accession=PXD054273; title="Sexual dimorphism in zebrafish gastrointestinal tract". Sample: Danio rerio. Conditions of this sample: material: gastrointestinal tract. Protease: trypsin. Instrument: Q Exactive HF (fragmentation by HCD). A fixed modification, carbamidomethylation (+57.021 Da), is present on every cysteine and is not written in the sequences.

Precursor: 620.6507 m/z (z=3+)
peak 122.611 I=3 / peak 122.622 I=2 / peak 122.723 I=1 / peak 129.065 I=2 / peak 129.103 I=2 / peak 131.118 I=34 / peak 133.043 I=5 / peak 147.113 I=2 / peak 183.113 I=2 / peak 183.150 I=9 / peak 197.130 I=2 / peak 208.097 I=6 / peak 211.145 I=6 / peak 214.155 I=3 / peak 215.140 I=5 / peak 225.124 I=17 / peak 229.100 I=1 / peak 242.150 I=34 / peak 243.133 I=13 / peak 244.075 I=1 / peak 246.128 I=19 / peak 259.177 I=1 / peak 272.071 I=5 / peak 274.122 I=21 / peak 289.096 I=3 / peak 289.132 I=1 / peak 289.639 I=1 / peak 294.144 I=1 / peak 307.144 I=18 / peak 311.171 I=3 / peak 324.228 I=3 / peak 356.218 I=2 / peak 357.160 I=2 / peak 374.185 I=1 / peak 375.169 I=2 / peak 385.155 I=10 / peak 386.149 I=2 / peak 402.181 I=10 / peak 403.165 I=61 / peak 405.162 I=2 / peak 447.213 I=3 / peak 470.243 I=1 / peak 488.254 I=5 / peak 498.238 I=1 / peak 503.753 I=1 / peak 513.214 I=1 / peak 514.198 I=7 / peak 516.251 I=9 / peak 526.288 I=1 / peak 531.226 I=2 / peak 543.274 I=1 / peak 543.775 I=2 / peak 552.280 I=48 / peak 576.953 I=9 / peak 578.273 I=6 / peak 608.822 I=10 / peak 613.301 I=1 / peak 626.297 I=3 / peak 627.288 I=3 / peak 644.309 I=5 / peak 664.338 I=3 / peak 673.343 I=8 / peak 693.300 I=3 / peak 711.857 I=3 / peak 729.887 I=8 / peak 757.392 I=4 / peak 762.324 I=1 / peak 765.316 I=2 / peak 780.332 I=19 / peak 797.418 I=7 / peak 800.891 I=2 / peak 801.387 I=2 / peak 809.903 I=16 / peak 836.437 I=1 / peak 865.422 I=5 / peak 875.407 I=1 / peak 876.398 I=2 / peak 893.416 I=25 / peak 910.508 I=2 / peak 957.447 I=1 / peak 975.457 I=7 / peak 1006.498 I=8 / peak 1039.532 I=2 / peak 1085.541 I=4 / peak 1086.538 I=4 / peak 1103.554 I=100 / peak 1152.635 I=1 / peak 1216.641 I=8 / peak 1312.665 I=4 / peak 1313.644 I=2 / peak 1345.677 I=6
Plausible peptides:
  LQCLEIPILSDRDCK: near certain, 99%
Modifications: only the fixed ones
Formula: C78H134N22O26S2
Matched intensity: 82%
Cleavages seen: 12 of 14
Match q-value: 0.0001
Organism: Danio rerio
Stretches of unproven order: L1-Q2, R12-D13
Ion assignments:
129.103  y1-H2O
133.043  immonium C(cam)
147.113  y1
183.150  internal IP-CO
211.145  internal IP
214.155  a2
215.140  internal LE-CO
225.124  b2-NH3
242.150  b2
243.133  internal LE
246.128  internal CL-CO
274.122  internal CL
289.096  internal QC
289.132  y2-H2O
289.639  y4++
307.144  y2
324.228  internal IPI
356.218  internal LEI
374.185  a3
385.155  b3-NH3
402.181  b3
403.165  internal CLE
447.213  y7++
498.238  b4-NH3
503.753  y8++
516.251  internal CLEI
526.288  internal PILSD
531.226  internal QCLE
543.274  y9-H2O++
543.775  y9-H2O++ 13C
552.280  y9++
578.273  y4
608.822  y10++
626.297  b5-H2O
627.288  b5-NH3
644.309  b5
664.338  y11-H2O++
673.343  y11++
693.300  y5
729.887  y12++
757.392  b6
762.324  y6-H2O
780.332  y6
800.891  y13-H2O++
801.387  y13-NH3++
809.903  y13++
836.437  b7-H2O
865.422  y14-NH3++
875.407  y7-H2O
876.398  y7-NH3
893.416  y7
1006.498  y8
1085.541  y9-H2O
1086.538  y9-H2O 13C
1103.554  y9
1216.641  y10
1345.677  y11